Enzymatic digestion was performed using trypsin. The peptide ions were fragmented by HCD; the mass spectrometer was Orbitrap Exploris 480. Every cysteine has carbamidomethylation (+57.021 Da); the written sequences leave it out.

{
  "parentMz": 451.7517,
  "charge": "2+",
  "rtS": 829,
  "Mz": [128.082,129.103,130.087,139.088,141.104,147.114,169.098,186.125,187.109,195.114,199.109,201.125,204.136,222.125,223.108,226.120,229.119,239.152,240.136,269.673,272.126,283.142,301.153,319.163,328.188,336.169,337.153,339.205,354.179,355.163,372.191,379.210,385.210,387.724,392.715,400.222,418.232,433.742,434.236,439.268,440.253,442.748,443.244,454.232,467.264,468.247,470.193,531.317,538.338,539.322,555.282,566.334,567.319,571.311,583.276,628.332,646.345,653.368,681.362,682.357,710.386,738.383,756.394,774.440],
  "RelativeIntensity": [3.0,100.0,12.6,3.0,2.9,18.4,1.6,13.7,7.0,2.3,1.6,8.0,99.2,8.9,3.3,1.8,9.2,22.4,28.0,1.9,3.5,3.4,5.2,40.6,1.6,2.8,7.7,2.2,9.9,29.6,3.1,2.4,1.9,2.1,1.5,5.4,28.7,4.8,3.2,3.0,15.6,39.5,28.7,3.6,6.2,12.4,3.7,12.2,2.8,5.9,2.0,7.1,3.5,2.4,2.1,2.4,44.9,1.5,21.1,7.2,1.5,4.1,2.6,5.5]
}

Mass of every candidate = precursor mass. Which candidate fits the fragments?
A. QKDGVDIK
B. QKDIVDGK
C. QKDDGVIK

The answer is B. Totals of matched b and y ions: 7 for A, 10 for B and 7 for C.

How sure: high
Fragment assignments: [(129.103, "y1-H2O"), (130.087, "y1-NH3"), (147.114, "y1"), (186.125, "y2-H2O"), (187.109, "y2-NH3"), (201.125, "internal DI-CO"), (204.136, "y2"), (229.119, "internal DI"), (239.152, "b2-H2O"), (240.136, "b2-NH3"), (272.126, "internal VDG"), (301.153, "y3-H2O"), (319.163, "y3"), (328.188, "internal DIV"), (354.179, "b3-H2O"), (355.163, "b3-NH3"), (372.191, "b3"), (379.210, "y7-NH3++"), (385.210, "internal IVDG"), (387.724, "y7++"), (400.222, "y4-H2O"), (418.232, "y4"), (442.748, "parent-H2O++"), (443.244, "parent-NH3++"), (467.264, "b4-H2O"), (468.247, "b4-NH3"), (531.317, "y5"), (566.334, "b5-H2O"), (567.319, "b5-NH3"), (628.332, "y6-H2O"), (646.345, "y6"), (681.362, "b6-H2O"), (738.383, "b7-H2O"), (756.394, "b7"), (774.440, "y7")]